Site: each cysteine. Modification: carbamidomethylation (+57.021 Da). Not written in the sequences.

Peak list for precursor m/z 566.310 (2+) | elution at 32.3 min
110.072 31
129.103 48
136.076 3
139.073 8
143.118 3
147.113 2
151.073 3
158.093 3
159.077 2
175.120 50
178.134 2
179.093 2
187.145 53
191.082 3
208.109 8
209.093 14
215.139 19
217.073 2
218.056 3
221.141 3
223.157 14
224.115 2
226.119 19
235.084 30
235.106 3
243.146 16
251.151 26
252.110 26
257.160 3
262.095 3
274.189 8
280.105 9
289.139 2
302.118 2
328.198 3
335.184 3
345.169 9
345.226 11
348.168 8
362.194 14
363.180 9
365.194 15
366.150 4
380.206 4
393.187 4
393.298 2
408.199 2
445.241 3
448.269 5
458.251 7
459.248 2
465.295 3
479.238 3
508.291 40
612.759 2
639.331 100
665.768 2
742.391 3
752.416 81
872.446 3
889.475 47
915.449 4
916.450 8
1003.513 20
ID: KNHLMYAVR (very high, 99%)
Calculated mass: 1130.6019 Da
Taxon: Homo sapiens
Order not shown by the fragments: none
Ions assigned:
H immonium: 110.07
Y immonium: 136.08
y1-NH3: 158.09
y1: 175.12
internal HL-CO: 223.16
internal NH-CO: 224.12
b2-NH3: 226.12
b2: 243.15
internal HL: 251.15
internal NH: 252.11
y2-NH3: 257.16
y2: 274.19
y3-NH3: 328.20
y3: 345.23
b3-H2O: 362.19
b3-NH3: 363.18
internal NHL: 365.19
internal MYA: 366.15
b3: 380.21
internal LMY: 408.20
y7^2: 445.24
internal LMYA: 479.24
y4: 508.29
y5: 639.33
y6: 752.42
y7-NH3: 872.45
y7: 889.48
y8: 1003.51

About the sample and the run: Sample: Homo sapiens. Fragmentation by HCD.